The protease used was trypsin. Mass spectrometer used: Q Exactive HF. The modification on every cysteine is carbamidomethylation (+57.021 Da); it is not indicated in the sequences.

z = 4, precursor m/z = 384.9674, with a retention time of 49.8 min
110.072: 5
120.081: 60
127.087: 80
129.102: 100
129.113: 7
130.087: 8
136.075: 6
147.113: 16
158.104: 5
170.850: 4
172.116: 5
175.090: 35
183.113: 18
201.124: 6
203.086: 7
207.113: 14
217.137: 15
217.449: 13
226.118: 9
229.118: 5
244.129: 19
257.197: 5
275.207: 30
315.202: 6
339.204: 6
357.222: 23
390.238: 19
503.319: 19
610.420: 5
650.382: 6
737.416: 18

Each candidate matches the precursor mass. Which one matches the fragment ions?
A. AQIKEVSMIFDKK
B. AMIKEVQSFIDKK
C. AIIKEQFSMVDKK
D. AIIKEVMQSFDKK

Final answer: B, AMIKEVQSFIDKK.

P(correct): 0.99
Labelled peaks: {"147.113": "y1", "275.207": "y2", "390.238": "y3", "503.319": "y4", "650.382": "y5", "737.416": "y6", "203.086": "b2", "129.102": "y1-H2O", "130.087": "y1-NH3", "257.197": "y2-H2O", "175.090": "a2", "120.081": "immonium F"}